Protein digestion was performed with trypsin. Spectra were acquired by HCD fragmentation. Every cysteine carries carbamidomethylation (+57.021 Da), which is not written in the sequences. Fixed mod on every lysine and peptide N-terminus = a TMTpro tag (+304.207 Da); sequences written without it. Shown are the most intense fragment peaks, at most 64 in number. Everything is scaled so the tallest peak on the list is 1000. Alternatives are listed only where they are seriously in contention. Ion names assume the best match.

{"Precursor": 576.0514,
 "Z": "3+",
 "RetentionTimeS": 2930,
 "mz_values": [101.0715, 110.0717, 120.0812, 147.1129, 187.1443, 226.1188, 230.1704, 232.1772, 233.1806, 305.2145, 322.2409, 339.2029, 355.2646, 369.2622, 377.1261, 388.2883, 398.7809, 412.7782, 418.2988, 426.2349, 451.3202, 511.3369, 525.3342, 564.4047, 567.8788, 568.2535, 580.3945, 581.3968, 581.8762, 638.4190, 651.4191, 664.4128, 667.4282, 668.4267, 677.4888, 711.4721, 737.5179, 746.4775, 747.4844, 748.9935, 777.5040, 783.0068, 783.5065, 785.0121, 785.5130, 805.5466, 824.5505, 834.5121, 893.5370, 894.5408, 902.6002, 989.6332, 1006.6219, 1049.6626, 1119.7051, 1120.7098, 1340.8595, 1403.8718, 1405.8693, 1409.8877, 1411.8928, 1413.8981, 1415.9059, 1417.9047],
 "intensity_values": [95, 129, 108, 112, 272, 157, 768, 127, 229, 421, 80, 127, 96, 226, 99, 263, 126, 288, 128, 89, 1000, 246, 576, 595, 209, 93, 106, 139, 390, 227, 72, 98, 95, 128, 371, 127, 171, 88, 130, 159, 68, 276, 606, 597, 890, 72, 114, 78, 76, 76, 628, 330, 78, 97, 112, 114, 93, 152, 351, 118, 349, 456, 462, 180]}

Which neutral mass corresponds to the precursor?
Multiplying (m/z − 1.00728) by 3 gives a neutral mass of 1725.132 Da.

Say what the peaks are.
451.32 (y1); 564.40 (y2); 677.49 (y3); 805.55 (y4); 902.60 (y5); 989.63 (y6); 737.52 (b1); 369.26 (b1++); 824.55 (b2); 412.78 (b2++); 1049.66 (b4); 525.33 (b4++); 581.88 (b5++); 638.42 (b6++); 339.20 (int PQL); 426.23 (int SPQL); 101.07 (Q immonium); 305.21 (tag ion)

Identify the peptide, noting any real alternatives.
KSPQLLK
Conf.: 0.99
Other contenders: none close

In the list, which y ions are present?
y1, y2, y3, y4, y5 and y6.

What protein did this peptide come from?
Transcription termination factor 4, mitochondrial (MTERF4, Q7Z6M4, Homo sapiens), residues 147 to 153.